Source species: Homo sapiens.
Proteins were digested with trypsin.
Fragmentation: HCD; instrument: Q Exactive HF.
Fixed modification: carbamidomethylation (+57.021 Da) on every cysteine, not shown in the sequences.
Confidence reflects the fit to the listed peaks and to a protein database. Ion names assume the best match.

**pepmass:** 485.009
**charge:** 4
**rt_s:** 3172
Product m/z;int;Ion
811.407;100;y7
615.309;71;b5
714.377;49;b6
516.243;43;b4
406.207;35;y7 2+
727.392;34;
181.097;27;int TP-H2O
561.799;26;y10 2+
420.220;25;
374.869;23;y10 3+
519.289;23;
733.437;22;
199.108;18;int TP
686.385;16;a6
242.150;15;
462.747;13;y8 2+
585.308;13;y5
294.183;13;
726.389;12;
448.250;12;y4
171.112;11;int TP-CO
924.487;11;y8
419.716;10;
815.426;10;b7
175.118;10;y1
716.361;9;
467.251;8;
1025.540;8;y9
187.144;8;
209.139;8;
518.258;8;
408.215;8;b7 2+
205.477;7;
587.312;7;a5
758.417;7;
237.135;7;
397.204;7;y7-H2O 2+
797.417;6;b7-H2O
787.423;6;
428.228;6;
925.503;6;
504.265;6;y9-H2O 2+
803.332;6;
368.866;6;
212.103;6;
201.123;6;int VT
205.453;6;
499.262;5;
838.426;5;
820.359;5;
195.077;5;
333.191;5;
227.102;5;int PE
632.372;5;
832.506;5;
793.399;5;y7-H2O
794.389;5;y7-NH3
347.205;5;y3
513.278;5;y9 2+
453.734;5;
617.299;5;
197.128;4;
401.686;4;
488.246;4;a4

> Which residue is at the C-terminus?
Arginine, symbol R.

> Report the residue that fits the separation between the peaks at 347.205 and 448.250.
The separation is 101.045, consistent with threonine (T) at residue mass 101.048.

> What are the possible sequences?
#1 TREEVVTPTLPEHTATR - almost certain

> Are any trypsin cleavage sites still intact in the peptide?
1 altogether: after R2.

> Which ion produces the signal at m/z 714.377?
The peak at m/z 714.377 belongs to b6, i.e. the first 6 residues (TREEVV), charge 1+.

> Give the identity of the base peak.
m/z: 811.407 | Ion: y7 | Description: the last 7 residues (PEHTATR), charge 1+